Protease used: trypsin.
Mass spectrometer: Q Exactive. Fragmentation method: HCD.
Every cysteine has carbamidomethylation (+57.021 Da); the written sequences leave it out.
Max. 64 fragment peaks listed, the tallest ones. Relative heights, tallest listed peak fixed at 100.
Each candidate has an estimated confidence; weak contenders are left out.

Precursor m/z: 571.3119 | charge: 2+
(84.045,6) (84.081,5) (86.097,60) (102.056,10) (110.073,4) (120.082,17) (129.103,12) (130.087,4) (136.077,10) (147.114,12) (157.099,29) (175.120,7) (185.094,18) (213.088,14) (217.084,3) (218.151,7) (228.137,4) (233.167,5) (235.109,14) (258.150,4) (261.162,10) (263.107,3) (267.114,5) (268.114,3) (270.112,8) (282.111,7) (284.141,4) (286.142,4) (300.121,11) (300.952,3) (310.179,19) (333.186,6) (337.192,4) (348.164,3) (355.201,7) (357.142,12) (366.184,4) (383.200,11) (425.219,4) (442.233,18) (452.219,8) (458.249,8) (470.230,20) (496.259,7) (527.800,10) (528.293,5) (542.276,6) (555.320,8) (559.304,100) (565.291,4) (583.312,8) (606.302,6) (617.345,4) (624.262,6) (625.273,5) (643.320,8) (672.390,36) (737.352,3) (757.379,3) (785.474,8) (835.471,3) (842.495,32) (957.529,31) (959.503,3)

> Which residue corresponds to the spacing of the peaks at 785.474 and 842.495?
The residue matching the gap of 57.021 is glycine (G), residue mass 57.021.

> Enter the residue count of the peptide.
The peptide has 10 residues.

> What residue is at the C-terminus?
Arginine (R).

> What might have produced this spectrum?
SPDGLIPWTR, 99%

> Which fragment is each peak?
m/z 86.097: imm(L/I)
m/z 157.099: a2
m/z 175.120: y1
m/z 185.094: b2
m/z 213.088: internal-PD
m/z 270.112: internal-PDG
m/z 282.111: b3-H2O
m/z 284.141: internal-PW
m/z 286.142: internal-DGL
m/z 300.121: b3
m/z 357.142: b4
m/z 442.233: a5
m/z 452.219: b5-H2O
m/z 470.230: b5
m/z 542.276: y4-NH3
m/z 555.320: a6
m/z 559.304: y4
m/z 583.312: b6
m/z 672.390: y5
m/z 785.474: y6
m/z 842.495: y7
m/z 957.529: y8